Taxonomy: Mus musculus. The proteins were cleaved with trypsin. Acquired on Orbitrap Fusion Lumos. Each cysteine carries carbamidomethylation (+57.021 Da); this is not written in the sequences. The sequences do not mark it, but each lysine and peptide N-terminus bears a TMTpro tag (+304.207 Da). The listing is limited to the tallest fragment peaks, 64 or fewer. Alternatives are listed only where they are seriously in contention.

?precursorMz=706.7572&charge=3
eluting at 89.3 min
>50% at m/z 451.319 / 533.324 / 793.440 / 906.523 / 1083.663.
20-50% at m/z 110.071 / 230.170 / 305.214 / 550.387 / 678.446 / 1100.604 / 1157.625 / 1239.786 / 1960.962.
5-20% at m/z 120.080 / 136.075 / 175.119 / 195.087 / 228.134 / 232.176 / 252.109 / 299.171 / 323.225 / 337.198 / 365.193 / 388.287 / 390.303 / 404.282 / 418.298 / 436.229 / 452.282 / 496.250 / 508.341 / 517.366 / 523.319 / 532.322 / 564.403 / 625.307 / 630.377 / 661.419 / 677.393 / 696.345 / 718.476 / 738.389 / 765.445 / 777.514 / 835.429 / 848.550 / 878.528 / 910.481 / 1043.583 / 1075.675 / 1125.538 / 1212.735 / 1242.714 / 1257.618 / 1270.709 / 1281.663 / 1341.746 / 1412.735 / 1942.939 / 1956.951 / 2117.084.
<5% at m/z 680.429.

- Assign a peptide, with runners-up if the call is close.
  LDPYLHGGIAVQVK
Chance of being right: 0.99

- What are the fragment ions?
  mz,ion
110.071,imm(H)
136.075,imm(Y)
195.087,internal HG
228.134,internal VQ
252.109,internal HGG
299.171,internal AVQ
305.214,whole tag
365.193,internal LHGG
390.303,a1
418.298,b1
451.319,y1
533.324,b2
550.387,y2
625.307,internal PYLHGG
630.377,b3
661.419,y3-NH3
678.446,y3
765.445,a4
777.514,y4
793.440,b4
848.550,y5
878.528,a5
906.523,b5
1043.583,b6
1075.675,y8
1100.604,b7
1157.625,b8
1212.735,y9
1242.714,a9
1270.709,b9
1341.746,b10

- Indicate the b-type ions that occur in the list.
  b1, b2, b3, b4, b5, b6, b7, b8, b9 and b10.

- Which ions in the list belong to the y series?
  y1, y2, y3, y4, y5, y8 and y9.